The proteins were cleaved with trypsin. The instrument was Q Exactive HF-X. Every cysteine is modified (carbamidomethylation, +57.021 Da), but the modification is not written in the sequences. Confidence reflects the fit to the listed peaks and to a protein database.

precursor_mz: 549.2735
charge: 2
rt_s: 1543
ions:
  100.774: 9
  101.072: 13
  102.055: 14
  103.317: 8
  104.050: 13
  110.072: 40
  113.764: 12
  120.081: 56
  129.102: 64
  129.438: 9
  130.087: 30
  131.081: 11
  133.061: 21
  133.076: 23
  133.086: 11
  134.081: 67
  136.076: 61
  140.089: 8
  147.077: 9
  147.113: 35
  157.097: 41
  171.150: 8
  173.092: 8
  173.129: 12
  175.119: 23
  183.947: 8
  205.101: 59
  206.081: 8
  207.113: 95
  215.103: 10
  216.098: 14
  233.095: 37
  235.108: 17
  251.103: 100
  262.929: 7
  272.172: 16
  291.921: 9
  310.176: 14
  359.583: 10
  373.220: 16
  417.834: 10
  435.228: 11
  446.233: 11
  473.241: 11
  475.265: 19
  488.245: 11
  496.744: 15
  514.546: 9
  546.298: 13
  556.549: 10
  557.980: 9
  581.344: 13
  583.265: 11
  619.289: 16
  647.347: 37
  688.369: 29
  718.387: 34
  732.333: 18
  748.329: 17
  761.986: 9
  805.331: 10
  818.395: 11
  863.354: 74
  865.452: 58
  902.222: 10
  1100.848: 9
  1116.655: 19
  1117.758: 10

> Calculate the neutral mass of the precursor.
1096.532 Da; that is (m/z − 1.00728) times 2.

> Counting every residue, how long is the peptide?
11 residues.

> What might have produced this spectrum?
TMFATAGAATR, probability 0.99

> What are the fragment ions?
205.101 -> a2, 865.452 -> y9, 120.081 -> immonium F, 233.095 -> b2, 647.347 -> y7, 718.387 -> y8, 175.119 -> y1, 475.265 -> y5, 546.298 -> y6

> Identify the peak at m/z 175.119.
m/z 175.119 corresponds to y1, i.e. the last residue (R), charge 1+.